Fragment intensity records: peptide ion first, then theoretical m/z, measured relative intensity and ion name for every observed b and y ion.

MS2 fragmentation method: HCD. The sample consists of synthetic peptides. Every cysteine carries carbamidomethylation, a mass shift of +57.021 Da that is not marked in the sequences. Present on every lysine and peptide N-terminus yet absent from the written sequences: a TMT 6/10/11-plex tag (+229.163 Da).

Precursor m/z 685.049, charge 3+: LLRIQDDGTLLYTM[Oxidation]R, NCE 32
175.1190 / 18 = y1; 306.7234 / 6 = b3++; 343.2543 / 6 = b1; 484.8082 / 47 = b6++
542.3217 / 100 = b7++; 586.2654 / 6 = y4; 621.3562 / 12 = b9++; 677.8983 / 29 = b10++
734.4402 / 41 = b11++; 815.9719 / 18 = b12++; 866.4958 / 6 = b13++; 970.5026 / 12 = y8

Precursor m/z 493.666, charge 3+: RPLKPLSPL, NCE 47
132.1019 / 3 = y1; 193.6393 / 6 = b1++; 229.1547 / 100 = y2; 298.7077 / 2 = b3++
316.1867 / 8 = y3; 386.2713 / 31 = b1; 477.3367 / 15 = b4++; 483.3241 / 6 = b2
525.8630 / 11 = b5++; 547.3627 / 2 = y8++; 582.4051 / 8 = b6++; 596.4081 / 22 = b3
625.9211 / 2 = b7++

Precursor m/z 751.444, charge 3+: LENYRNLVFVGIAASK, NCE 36
343.2543 / 44 = b1; 376.2757 / 100 = y1; 453.2558 / 21 = b5++; 463.3078 / 51 = y2
472.2969 / 24 = b2; 510.2772 / 23 = b6++; 534.3448 / 39 = y3; 566.8193 / 23 = b7++
586.3398 / 34 = b3; 605.3820 / 47 = y4; 616.3535 / 29 = b8++; 674.4135 / 6 = y11++
689.8876 / 28 = b9++; 718.4661 / 9 = y5; 739.4219 / 8 = b10++; 749.4031 / 19 = b4

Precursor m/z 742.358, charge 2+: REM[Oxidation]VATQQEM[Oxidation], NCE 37
166.0532 / 100 = y1; 295.0958 / 23 = y2; 386.2713 / 25 = b1; 416.7310 / 16 = b5++
423.1544 / 14 = y3; 467.2549 / 12 = b6++; 515.3139 / 20 = b2; 531.2842 / 54 = b7++
595.3135 / 64 = b8++; 659.8348 / 55 = b9++; 662.3493 / 12 = b3; 761.4177 / 9 = b4
832.4548 / 25 = b5; 933.5025 / 34 = b6; 1061.5610 / 52 = b7; 1189.6196 / 20 = b8
1318.6622 / 9 = b9

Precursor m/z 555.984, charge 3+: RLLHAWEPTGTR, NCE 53
175.1190 / 100 = y1; 193.6393 / 70 = b1++; 250.1813 / 12 = b2++; 276.1666 / 8 = y2
306.7234 / 9 = b3++; 333.1881 / 19 = y3; 375.2528 / 69 = b4++; 386.2713 / 72 = b1
410.7714 / 22 = b5++; 434.2358 / 24 = y4; 499.3554 / 21 = b2; 503.8110 / 4 = b6++
531.2885 / 71 = y5; 612.4395 / 34 = b3; 660.3311 / 7 = y6; 749.4984 / 14 = b4
820.5355 / 7 = b5; 846.4105 / 6 = y7; 917.4476 / 5 = y8

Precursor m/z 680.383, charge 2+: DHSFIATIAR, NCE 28
175.1190 / 91 = y1; 246.1561 / 8 = y2; 345.1971 / 85 = b1; 359.2401 / 5 = y3
415.2239 / 28 = b5++; 450.7425 / 35 = b6++; 460.2878 / 10 = y4; 482.2561 / 23 = b2
501.2663 / 14 = b7++; 508.2878 / 5 = y9++; 531.3250 / 15 = y5; 569.2881 / 24 = b3
593.3269 / 3 = b9++; 644.4090 / 16 = y6; 716.3565 / 40 = b4; 791.4774 / 21 = y7
829.4406 / 25 = b5; 878.5094 / 39 = y8; 900.4777 / 24 = b6; 1001.5254 / 15 = b7
1015.5684 / 100 = y9; 1114.6094 / 8 = b8; 1185.6465 / 34 = b9

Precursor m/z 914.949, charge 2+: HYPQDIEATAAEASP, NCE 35
116.0706 / 16 = y1; 203.1026 / 14 = y2; 367.2291 / 23 = b1; 530.2924 / 52 = b2
556.7823 / 100 = b7++; 592.3009 / 69 = b8++; 642.8247 / 28 = b9++; 678.3433 / 12 = b10++
713.8618 / 8 = b11++; 755.4038 / 12 = b4; 778.3831 / 5 = b12++; 870.4307 / 42 = b5
983.5148 / 22 = b6; 1112.5574 / 17 = b7; 1183.5945 / 12 = b8; 1284.6422 / 3 = b9
1355.6793 / 3 = b10; 1426.7164 / 3 = b11